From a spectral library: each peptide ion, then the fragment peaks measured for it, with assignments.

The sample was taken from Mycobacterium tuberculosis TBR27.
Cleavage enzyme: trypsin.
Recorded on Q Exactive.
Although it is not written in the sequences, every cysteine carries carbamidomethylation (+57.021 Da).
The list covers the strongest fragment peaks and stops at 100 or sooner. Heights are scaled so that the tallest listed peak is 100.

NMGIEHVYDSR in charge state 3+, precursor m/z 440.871
120.081: 1%,
125.071: 4%,
129.102: 2%,
130.061: 1%,
136.075: 5% = Y immonium,
143.118: 13% = GI-CO internal,
153.066: 11%,
158.093: 3% = y1-NH3,
159.059: 4%,
170.092: 36%,
171.112: 4% = GI internal,
173.074: 1%,
173.128: 2%,
175.119: 7% = y1,
184.042: 2%,
201.069: 2%,
203.102: 1%,
209.140: 4% = HV-CO internal,
215.139: 1%,
218.096: 16% = a2,
221.103: 5%,
227.048: 6%,
227.113: 1%,
229.064: 4% = b2-NH3,
235.143: 2%,
237.134: 6% = HV internal,
239.114: 2% = EH-CO internal,
244.074: 1%,
244.140: 2% = y2-H2O,
245.124: 4% = y2-NH3,
246.090: 4% = b2,
249.098: 10% = EH-H2O internal,
251.048: 1%,
262.151: 100% = y2,
267.108: 10% = EH internal,
269.059: 4%,
272.171: 1%,
275.624: 1%,
289.623: 2%,
303.112: 1% = b3,
310.629: 2%,
312.138: 1%,
320.166: 1%,
323.172: 1%,
324.625: 3%,
335.124: 2%,
348.167: 3% = EHV-H2O internal,
360.154: 1% = y3-NH3,
366.176: 4% = EHV internal,
377.178: 10% = y3,
380.191: 3% = IEH internal,
388.687: 15% = y6 2+,
399.515: 2%,
406.185: 7%,
409.219: 5%,
429.519: 2%,
437.213: 7% = GIEH internal,
444.202: 7% = y7-H2O 2+,
453.209: 4% = y7 2+,
472.758: 2%,
478.200: 1%,
502.241: 2%,
508.287: 4%,
509.751: 3% = y8 2+,
511.183: 2%,
515.225: 6% = HVYD internal,
523.216: 2% = y4-NH3,
530.235: 2% = b9 2+,
536.282: 6%,
538.261: 10% = y9 2+,
540.241: 35% = y4,
550.240: 1%,
559.807: 1%,
578.238: 4%,
579.250: 1%,
592.774: 1%,
604.260: 1%,
604.774: 1%,
626.257: 2%,
639.309: 29% = y5,
644.266: 2%,
648.240: 3%,
757.352: 1%,
776.368: 12% = y6,
814.372: 5%,
887.401: 2% = y7-H2O,
905.408: 7% = y7,
915.391: 3%
Match probability: 99%

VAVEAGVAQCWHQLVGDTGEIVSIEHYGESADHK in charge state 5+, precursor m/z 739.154
129.102: 25% = y1-H2O,
143.118: 41% = a2,
147.113: 10% = y1,
156.077: 10%,
159.076: 13% = TG internal,
159.092: 15% = W immonium,
171.113: 84% = b2,
173.129: 12% = SI-CO internal,
183.076: 8%,
185.165: 22% = LV-CO internal,
187.071: 19% = GE internal,
200.103: 9% = y3 2+,
201.123: 26% = SI internal,
213.160: 10% = LV internal,
225.159: 24%,
228.134: 13% = AGV internal,
229.118: 33% = VE internal,
249.098: 8% = EH-H2O internal,
256.092: 13% = GDT-H2O internal,
266.161: 37% = y2-H2O,
267.108: 12% = EH internal,
270.181: 27% = b3,
274.103: 12% = GDT internal,
282.145: 8% = AVE-H2O internal,
282.181: 12%,
284.171: 98% = y2,
288.119: 16% = TGE internal,
299.171: 8% = VAQ internal,
300.155: 43% = AVE internal,
311.171: 17%,
329.182: 9%,
339.166: 17%,
357.177: 12% = VEAG internal,
371.191: 30% = AVEA internal,
398.237: 8% = QLVG internal,
399.230: 18% = GEIV internal,
410.202: 11%,
425.239: 9%,
428.209: 15%,
442.157: 13%,
460.168: 15%,
467.227: 11% = SIEH internal,
470.263: 12% = b5,
482.261: 7%,
499.289: 11% = a6,
513.224: 9% = y9-H2O 2+,
522.231: 23% = y9 2+,
527.282: 37% = b6,
557.266: 18% = y5,
566.296: 8%,
577.746: 9% = y10-H2O 2+,
586.750: 15% = y10 2+,
619.336: 13%,
626.354: 23% = b7,
630.286: 11%,
643.294: 25% = y11 2+,
672.308: 8%,
677.804: 27% = y12-H2O 2+,
686.809: 100% = y12 2+,
718.839: 14% = b13 2+,
725.323: 15% = y7-H2O,
727.338: 26% = y13-H2O 2+,
729.350: 15%,
736.344: 99% = y13 2+,
743.332: 44% = y7,
760.286: 16%,
761.885: 8%,
775.381: 16% = b14 2+,
783.878: 9% = y14-H2O 2+,
784.394: 9%,
792.885: 37% = y14 2+,
811.330: 15%,
825.416: 11%,
857.409: 14% = y15 2+,
879.971: 8%,
885.918: 18% = y16 2+,
888.380: 12% = y8-H2O,
906.395: 41% = y8,
924.416: 13%,
928.502: 10%,
936.944: 11%,
993.788: 7%,
996.470: 13%,
1013.961: 9% = y19-NH3 2+,
1017.471: 8%,
1022.470: 17% = y19 2+,
1023.474: 46%,
1023.783: 8%,
1025.449: 8% = y9-H2O,
1043.453: 30% = y9,
1080.504: 11%,
1089.448: 20%,
1172.497: 23% = y10,
1188.517: 20%,
1195.530: 9%,
1285.568: 7%,
1301.590: 9%,
1354.599: 8% = y12-H2O,
1372.620: 19% = y12,
1471.682: 8% = y13
Match probability: 99%

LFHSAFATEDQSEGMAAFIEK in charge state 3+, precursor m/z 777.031
120.081: 54% = F immonium,
129.066: 7%,
129.103: 27% = y1-H2O,
130.086: 10% = y1-NH3,
131.082: 9% = SA-CO internal,
133.061: 7%,
136.076: 54%,
143.082: 6% = AA internal,
147.113: 24% = y1,
155.082: 8% = AT-H2O internal,
159.076: 6% = SA internal,
159.092: 9%,
169.097: 7%,
173.092: 6% = AT internal,
175.119: 24%,
183.150: 11%,
185.127: 7%,
187.089: 6%,
187.108: 7%,
189.087: 9% = SE-CO internal,
191.118: 6% = AF-CO internal,
197.128: 8%,
198.087: 7%,
199.072: 10% = SE-H2O internal,
200.103: 6%,
201.123: 6%,
204.134: 8%,
207.113: 8%,
215.140: 7%,
217.082: 20% = SE internal,
219.113: 6% = AF internal,
225.098: 9% = HS internal,
227.066: 28% = ED-H2O internal,
231.097: 19% = TE internal,
232.141: 27%,
233.166: 7% = a2,
235.109: 10%,
235.143: 6%,
240.134: 10%,
244.092: 25% = DQ internal,
245.077: 9% = ED internal,
258.145: 32% = y2-H2O,
274.102: 7% = SEG internal,
276.157: 39% = y2,
289.134: 10%,
290.151: 6% = AFA internal,
296.088: 9%,
306.160: 11%,
313.113: 6%,
322.141: 6%,
328.114: 6% = TED-H2O internal,
334.154: 6%,
346.124: 10% = TED internal,
385.137: 6%,
389.241: 33% = y3,
398.218: 24% = b3,
418.205: 9%,
478.211: 11%,
485.254: 10% = b4,
489.247: 6% = y9-H2O 2+,
500.286: 10%,
514.245: 7%,
529.297: 11%,
533.233: 29%,
536.308: 44% = y4,
538.274: 7% = b5-H2O,
539.281: 9%,
551.255: 8% = b10-H2O 2+,
556.290: 23% = b5,
557.233: 10%,
560.262: 6% = b10 2+,
591.291: 10%,
597.279: 7% = y11-NH3 2+,
607.346: 42% = y5,
647.298: 8%,
660.366: 10% = y6-H2O,
676.845: 29%,
677.356: 11%,
678.381: 49% = y6,
703.356: 38% = b6,
711.321: 7%,
743.367: 26%,
756.386: 10% = b7-H2O,
768.363: 11%,
774.390: 35% = b7,
809.419: 20% = y7,
824.399: 9%,
857.428: 27% = b8-H2O,
866.445: 100% = y8,
872.443: 34%,
875.437: 21% = b8,
956.465: 8%,
986.487: 19% = b9-H2O,
995.489: 34% = y9,
998.466: 23%,
1004.488: 11% = b9,
1028.527: 9%,
1045.521: 8%,
1058.544: 23%,
1082.511: 52% = y10
Match probability: 99%